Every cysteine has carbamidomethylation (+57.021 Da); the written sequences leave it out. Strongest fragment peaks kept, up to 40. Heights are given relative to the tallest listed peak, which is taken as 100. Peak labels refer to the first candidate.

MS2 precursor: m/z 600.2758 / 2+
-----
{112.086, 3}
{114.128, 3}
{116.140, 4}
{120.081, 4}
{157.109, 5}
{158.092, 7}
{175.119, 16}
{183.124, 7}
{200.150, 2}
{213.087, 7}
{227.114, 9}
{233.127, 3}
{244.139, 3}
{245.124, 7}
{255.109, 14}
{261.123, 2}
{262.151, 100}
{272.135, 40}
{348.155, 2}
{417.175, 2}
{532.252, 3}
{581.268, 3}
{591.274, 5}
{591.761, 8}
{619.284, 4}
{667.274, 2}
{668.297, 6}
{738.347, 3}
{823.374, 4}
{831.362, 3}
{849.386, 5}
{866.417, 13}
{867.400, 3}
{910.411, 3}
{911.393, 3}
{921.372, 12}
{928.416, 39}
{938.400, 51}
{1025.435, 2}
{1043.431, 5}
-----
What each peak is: 262.15: y2 | 938.40: b8 | 272.14: b2 | 928.42: y8 | 175.12: y1 | 255.11: b2-NH3 | 921.37: b8-NH3 | 591.76: precursor-NH3^2 | 245.12: y2-NH3 | 158.09: y1-NH3 | 213.09: int. DP | 668.30: y6 | 157.11: y1-H2O | 591.27: precursor-H2O^2 | 823.37: b7 | 619.28: b5 | 120.08: F immonium | 911.39: y8-NH3 | 910.41: y8-H2O | 532.25: b4 | 831.36: y7 | 581.27: y5 | 112.09: R-NH3 immonium | 233.13: int. PY-CO | 244.14: a2 | 667.27: int. PYSFGD | 1025.44: b9 | 348.16: int. PYS | 417.18: y4-NH3 | 261.12: int. PY
Call: RDPYSFGDSR - 99%
Modifications: none; Elemental formula: C51H74N16O18; Calculated monoisotopic mass: 1198.5367 Da; Bonds covered: 7 of 9; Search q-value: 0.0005; Source protein: Nuclear receptor coactivator 5 (Ncoa5, Q91W39); Location: 13-22; Species: Mus musculus; Measured neutral mass: 1198.537 Da

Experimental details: The sample comes from Mus musculus. Conditions of this sample: strain: C57BL/6; material: primary cortical neurons (embryonic, 7 days in vitro); medium: neurobasal medium with B27; extract: N-terminal peptide enrichment (TAILS); fraction: fraction 2. Digest: trypsin. Tandem mass spectra were obtained on LTQ Orbitrap by means of HCD fragmentation.